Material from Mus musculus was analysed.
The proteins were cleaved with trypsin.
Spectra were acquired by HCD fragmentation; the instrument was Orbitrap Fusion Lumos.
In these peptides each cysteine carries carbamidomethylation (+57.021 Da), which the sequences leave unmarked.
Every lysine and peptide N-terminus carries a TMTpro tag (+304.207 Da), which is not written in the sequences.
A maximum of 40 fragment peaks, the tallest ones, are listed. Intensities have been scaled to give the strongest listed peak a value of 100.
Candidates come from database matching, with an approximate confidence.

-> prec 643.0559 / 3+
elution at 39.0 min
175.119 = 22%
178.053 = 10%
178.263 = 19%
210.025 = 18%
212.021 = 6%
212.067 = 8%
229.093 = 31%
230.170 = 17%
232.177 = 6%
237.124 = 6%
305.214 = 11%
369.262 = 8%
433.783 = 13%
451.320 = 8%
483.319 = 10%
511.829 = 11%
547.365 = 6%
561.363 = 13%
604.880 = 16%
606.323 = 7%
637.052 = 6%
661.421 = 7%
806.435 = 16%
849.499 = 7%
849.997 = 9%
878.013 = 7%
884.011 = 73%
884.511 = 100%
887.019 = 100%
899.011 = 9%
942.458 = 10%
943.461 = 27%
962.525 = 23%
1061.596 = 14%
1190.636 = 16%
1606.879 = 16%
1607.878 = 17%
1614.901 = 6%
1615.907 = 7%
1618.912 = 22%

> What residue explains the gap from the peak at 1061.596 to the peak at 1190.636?
The spacing comes out at 129.040. That corresponds to glutamate (E), residue mass 129.043.

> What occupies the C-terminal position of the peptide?
Arginine, written R.

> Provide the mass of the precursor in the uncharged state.
Evaluating 3 × (m/z − 1.00728) gives 1926.146 Da.

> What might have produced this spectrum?
KEVGVSISGSTVR (99%)

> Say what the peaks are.
175.119: y1+, 606.323: y6+, 806.435: y8+, 962.525: y10+, 1061.596: y11+, 1190.636: y12+, 369.262: b1++, 433.783: b2++, 483.319: b3++, 511.829: b4++, 561.363: b5++, 604.880: b6++, 661.421: b7++, 637.052: p-H2O+++, 305.214: whole tag

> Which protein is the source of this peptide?
Titin (Ttn, A2ASS6), residues 903 to 915.